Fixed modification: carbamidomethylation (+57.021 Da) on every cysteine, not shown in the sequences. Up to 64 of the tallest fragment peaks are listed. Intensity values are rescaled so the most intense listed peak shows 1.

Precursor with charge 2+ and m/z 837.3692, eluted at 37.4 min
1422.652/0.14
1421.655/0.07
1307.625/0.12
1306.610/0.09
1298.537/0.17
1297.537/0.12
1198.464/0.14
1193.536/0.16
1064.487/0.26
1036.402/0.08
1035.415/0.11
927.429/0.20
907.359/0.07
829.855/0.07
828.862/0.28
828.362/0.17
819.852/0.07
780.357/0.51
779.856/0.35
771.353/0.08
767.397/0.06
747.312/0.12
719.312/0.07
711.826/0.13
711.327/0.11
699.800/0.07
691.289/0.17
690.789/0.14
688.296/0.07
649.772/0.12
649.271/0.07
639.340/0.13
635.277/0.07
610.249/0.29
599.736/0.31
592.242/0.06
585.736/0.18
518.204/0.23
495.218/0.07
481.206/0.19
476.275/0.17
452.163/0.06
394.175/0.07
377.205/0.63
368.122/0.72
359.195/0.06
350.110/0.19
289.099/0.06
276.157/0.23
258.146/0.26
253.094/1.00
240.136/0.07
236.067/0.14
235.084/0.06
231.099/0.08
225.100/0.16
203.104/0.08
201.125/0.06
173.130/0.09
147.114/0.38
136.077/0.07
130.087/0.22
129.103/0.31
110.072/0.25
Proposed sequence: DHDLEHCQYVTEK [99%]
Modified residues: only the fixed ones; Chemical formula: C70H104N20O26S; Theoretical neutral mass: 1672.7151 Da; Share of listed intensity explained: 89%; Bonds covered: 12 of 12; From protein: Fructose-bisphosphate aldolase B (ALDOB, P05062)
Marked peaks: 147.114 (y1), 276.157 (y2), 377.205 (y3), 476.275 (y4), 639.340 (y5), 767.397 (y6), 927.429 (y7), 1064.487 (y8), 1193.536 (y9), 1306.610 (y10), 1421.655 (y11), 711.327 (y11 2+), 779.856 (y12 2+), 253.094 (b2), 368.122 (b3), 481.206 (b4), 610.249 (b5), 747.312 (b6), 518.204 (b8 2+), 1198.464 (b9), 599.736 (b9 2+), 1297.537 (b10), 649.271 (b10 2+), 699.800 (b11 2+), 129.103 (y1-H2O), 130.087 (y1-NH3), 258.146 (y2-H2O), 359.195 (y3-H2O), 235.084 (b2-H2O), 350.110 (b3-H2O), 592.242 (b5-H2O), 690.789 (b11-H2O 2+), 225.100 (a2), 719.312 (a6), 828.362 (prec-H2O 2+), 828.862 (prec-NH3 2+), 173.130 (internal VT-CO), 201.125 (internal VT), 203.104 (internal TE-CO), 231.099 (internal TE), 289.099 (internal CQ), 452.163 (internal CQY), 110.072 (immonium H), 136.077 (immonium Y), 649.772 (b10 2+ isotope), 691.289 (b11-H2O 2+ isotope), 711.826 (y11 2+ isotope), 780.357 (y12 2+ isotope), 1298.537 (b10 isotope), 1307.625 (y10 isotope)

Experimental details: Organism: Homo sapiens. The experiment used HCD for fragmentation.